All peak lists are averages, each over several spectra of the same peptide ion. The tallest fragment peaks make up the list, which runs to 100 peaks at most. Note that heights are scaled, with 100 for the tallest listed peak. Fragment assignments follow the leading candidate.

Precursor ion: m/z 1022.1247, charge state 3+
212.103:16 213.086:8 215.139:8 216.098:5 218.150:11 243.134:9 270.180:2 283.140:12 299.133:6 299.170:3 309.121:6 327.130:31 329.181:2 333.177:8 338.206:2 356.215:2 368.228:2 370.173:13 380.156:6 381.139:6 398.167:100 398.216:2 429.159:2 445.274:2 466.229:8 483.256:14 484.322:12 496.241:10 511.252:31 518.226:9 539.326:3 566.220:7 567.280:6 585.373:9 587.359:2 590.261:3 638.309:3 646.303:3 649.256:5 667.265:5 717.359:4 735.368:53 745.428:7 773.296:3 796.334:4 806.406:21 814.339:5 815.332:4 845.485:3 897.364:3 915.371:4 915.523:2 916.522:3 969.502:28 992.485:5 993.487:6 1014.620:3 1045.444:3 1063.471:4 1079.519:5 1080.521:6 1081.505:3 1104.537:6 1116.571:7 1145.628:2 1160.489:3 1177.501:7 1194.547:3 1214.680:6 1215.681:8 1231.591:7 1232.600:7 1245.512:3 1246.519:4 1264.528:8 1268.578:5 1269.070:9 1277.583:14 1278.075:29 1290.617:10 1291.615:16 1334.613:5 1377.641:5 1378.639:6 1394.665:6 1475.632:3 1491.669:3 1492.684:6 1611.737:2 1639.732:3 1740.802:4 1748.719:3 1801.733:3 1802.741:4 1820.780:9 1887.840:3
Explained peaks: y2 at 218.150, y3 at 333.177, y4 at 496.241, y5 at 567.280, y6 at 638.309, y7 at 735.368, y8 at 806.406, y9 at 992.485, y10 at 1079.519, y11 at 1194.547, y12 at 1291.615, y12^2 at 646.303, y13 at 1378.639, y14 at 1492.684, y15 at 1639.732, y16 at 1740.802, y17 at 1887.840, y19^2 at 1063.471, y23^2 at 1277.583, b2 at 213.086, b3 at 327.130, b4 at 398.167, b5 at 511.252, b11 at 1177.501, y7-18 at 717.359, y14-17 at 1475.632, y23-18^2 at 1268.578, y23-17^2 at 1269.070, b3-18 at 309.121, b4-18 at 380.156, b4-17 at 381.139, b11-17 at 1160.489, a3 at 299.133, a4 at 370.173, a5 at 483.256, internal PN at 212.103, internal PNA at 283.140, internal NAI at 299.170, internal PSDE at 429.159, internal PAAYD at 518.226, internal PSDEH at 566.220, internal PSDEHT at 667.265, y10 isotope at 1080.521, y23^2 isotope at 1278.075
Peptide call: DPNAIPSDEHTFTFNSPN[Deamidated]SWAPAAYDAK, 0.98
Chemical formula: C137H190N34O47 | Theoretical neutral mass: 3063.3523 Da | Organism: Escherichia coli

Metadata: Sample source (organism): Escherichia coli. The peptide ions were fragmented by HCD.